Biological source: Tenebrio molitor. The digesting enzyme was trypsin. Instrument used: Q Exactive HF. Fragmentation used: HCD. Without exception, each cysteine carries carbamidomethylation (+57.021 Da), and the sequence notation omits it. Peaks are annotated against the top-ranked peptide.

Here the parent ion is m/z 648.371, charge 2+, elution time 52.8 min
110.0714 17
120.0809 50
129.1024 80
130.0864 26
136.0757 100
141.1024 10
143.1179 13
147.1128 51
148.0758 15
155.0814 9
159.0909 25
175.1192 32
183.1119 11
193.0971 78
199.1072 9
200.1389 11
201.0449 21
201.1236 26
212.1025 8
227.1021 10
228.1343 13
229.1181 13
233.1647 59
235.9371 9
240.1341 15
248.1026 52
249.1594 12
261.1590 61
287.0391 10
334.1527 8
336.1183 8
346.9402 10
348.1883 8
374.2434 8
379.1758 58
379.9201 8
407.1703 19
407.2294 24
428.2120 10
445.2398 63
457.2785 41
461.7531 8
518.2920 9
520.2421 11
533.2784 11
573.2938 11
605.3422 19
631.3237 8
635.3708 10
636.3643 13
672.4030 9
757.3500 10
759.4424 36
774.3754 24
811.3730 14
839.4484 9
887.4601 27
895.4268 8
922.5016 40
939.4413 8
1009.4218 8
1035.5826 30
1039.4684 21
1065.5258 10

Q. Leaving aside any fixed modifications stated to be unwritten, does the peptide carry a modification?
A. No, nothing to report.

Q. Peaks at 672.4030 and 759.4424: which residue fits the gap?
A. Difference 87.0394, in line with serine (S) (residue mass 87.0320).

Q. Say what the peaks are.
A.
ion	m/z
y1+	147.1128
y5+	457.2785
y7+	672.4030
y8+	759.4424
y9+	922.5016
y9++	461.7531
y10+	1035.5826
y10++	518.2920
b2+	261.1590
b3+	374.2434
y1-H2O+	129.1024
y1-NH3+	130.0864
a2+	233.1647
int(PGG)	212.1025
immonium F	120.0809
immonium Y	136.0757

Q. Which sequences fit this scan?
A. FLLYSSKPGGVK
Certainty: 99%

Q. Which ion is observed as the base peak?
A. What appears at m/z 136.0757 is immonium Y, namely the immonium ion of tyrosine.

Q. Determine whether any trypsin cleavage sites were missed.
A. The peptide contains none.